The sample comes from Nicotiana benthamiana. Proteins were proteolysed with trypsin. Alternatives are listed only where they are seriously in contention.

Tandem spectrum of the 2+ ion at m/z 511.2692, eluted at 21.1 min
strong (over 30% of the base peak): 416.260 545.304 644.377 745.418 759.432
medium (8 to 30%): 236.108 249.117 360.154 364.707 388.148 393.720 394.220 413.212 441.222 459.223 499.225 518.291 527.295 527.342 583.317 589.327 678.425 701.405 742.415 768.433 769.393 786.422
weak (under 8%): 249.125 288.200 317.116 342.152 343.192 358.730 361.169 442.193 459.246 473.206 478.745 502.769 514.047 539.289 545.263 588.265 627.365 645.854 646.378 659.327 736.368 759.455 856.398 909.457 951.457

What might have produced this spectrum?
- EFTVEQLR (99%)

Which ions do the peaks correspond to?
a(2) = 249.125 | y(2) = 288.200 | b(3)-H2O = 360.154 | y(3) = 416.260 | b(4)-H2O = 459.223 | y(4)-H2O = 527.295 | y(4) = 545.304 | b(5)-H2O = 588.265 | y(5) = 644.377 | y(6) = 745.418